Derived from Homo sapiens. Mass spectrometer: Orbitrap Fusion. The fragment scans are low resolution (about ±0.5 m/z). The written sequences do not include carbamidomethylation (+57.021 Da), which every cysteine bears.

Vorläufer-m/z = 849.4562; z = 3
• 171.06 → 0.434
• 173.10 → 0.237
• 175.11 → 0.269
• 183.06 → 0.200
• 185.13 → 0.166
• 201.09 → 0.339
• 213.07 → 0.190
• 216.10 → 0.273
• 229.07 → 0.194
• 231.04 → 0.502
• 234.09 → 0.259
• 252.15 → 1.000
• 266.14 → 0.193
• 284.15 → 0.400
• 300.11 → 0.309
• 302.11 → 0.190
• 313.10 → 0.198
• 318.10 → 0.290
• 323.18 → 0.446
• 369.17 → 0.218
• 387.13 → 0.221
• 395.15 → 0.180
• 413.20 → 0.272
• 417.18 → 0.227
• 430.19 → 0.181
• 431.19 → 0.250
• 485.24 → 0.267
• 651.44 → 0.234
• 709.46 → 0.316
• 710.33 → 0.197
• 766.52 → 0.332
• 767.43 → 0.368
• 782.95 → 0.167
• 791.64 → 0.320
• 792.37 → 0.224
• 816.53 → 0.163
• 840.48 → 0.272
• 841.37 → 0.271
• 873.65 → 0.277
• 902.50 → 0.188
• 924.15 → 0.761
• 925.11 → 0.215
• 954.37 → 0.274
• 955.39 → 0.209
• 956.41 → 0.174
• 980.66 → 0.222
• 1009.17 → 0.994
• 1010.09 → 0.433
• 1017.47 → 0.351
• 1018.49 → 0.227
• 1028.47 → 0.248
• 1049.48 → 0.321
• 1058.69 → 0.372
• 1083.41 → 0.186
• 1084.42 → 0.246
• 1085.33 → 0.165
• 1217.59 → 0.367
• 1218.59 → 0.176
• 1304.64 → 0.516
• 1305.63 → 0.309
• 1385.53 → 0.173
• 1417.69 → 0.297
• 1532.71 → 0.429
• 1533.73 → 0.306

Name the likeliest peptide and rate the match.
ISTEVGITNVDLSTVDK(+8.01)DQSIAPK(+8.01) (high, 99%)

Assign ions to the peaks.
252.15 [y2], 1009.17 [y19^2], 924.15 [y17^2], 1304.64 [y12], 323.18 [y3], 1532.71 [y14], 284.15 [b3-18], 1058.69 [y20^2], 1217.59 [y11], 1017.47 [y9], 201.09 [b2], 766.52 [y7 or y14^2], 709.46 [y13^2], 1305.63 [y12 iso1], 1533.73 [y14 iso1], 1417.69 [y13], 873.65 [y16^2], 216.10 [b4^2], 413.20 [b4-18], 234.09 [y2-18], 431.19 [b4], 173.10 [a2], 651.44 [y6], 1018.49 [y9 iso1], 980.66 [y18^2], 183.06 [b2-18], 302.11 [b3], 902.50 [y8], 1218.59 [y11 iso1], 782.95 [y22^3], 816.53 [y15^2]

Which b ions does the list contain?
b2, b3 and b4.

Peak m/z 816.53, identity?
The ion observed at m/z 816.53 is y15^2. It represents the last 15 residues (VDLSTVDKDQSIAPK), charge 2+.

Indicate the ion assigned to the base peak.
Ion: y2. m/z: 252.15. Corresponds to the last 2 residues (PK), charge 1+.

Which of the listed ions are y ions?
y2, y3, y6, y8, y9, y11, y12, y13, y14, y15, y16, y17, y18, y19, y20 and y22.